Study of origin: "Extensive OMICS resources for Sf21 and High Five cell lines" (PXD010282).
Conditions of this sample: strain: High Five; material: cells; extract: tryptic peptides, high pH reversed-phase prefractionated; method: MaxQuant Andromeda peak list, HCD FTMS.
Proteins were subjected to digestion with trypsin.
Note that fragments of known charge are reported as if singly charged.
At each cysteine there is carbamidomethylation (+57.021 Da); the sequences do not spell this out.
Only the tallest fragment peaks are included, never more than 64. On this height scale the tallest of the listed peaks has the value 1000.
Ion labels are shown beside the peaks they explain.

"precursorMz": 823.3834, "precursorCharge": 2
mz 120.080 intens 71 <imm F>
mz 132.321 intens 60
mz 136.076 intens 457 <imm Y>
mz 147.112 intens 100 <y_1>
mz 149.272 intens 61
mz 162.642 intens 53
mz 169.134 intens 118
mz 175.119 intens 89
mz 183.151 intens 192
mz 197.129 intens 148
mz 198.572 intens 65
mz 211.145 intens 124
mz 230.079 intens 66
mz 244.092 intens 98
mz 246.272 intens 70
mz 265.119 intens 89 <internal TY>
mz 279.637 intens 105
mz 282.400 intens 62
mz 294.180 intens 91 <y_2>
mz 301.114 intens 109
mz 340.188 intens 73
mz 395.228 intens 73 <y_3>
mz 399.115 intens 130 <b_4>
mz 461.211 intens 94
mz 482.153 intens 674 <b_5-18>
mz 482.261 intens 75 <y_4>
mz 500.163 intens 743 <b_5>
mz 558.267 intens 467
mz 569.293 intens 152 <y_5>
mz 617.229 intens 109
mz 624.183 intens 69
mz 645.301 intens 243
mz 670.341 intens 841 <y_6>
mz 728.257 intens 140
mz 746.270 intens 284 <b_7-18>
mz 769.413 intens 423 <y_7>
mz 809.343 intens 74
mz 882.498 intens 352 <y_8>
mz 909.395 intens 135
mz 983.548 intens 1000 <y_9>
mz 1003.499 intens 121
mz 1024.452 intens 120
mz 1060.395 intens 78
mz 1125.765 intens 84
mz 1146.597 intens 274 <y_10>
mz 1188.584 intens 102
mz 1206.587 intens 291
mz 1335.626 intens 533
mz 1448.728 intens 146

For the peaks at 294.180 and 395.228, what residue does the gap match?
They sit 101.048 apart, and that matches threonine (T) (residue mass 101.048).

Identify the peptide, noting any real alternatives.
[Gln->pyro-Glu]-QDGDTYTLVTSSTFK (0.99)

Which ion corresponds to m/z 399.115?
It is b_4 at m/z 399.115: the first 4 residues (QDGD), charge 1+.

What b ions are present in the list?
b4 and b5.

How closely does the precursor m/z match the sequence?
Theoretical m/z = 823.3832, thus error = +0.2 ppm.